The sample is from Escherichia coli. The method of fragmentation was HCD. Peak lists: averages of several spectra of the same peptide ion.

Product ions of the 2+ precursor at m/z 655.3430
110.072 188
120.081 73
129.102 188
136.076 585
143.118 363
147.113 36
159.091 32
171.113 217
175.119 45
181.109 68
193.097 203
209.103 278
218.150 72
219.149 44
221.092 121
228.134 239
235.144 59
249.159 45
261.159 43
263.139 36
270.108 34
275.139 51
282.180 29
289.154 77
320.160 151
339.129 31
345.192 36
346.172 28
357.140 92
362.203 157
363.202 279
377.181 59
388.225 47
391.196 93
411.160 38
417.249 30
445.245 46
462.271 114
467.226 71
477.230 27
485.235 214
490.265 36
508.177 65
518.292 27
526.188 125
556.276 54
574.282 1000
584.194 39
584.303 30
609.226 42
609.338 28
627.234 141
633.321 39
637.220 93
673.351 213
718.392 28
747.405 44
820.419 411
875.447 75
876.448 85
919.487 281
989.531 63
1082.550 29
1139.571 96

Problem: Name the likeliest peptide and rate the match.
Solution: GLGYVFVPDGSKA
Estimated confidence: 99%

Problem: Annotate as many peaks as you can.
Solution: 218.150 y2, 362.203 y4, 477.230 y5, 574.282 y6, 673.351 y7, 820.419 y8, 919.487 y9, 1082.550 y10, 1139.571 y11, 171.113 b2, 228.134 b3, 391.196 b4, 490.265 b5, 556.276 y6-H2O, 718.392 b7-H2O, 143.118 a2, 363.202 a4, 462.271 a5, 193.097 GY-CO internal, 221.092 GY internal, 235.144 YV-CO internal, 263.139 YV internal, 270.108 PDG internal, 320.160 GYV internal, 357.140 PDGS internal, 467.226 GYVF internal, 485.235 PDGSK internal, 120.081 imm F, 136.076 imm Y

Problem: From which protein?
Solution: DNA-binding dual transcriptional regulator OmpR (ompR, P0AA16), residues 227 to 239.

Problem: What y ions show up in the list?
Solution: y2, y4, y5, y6, y7, y8, y9, y10 and y11.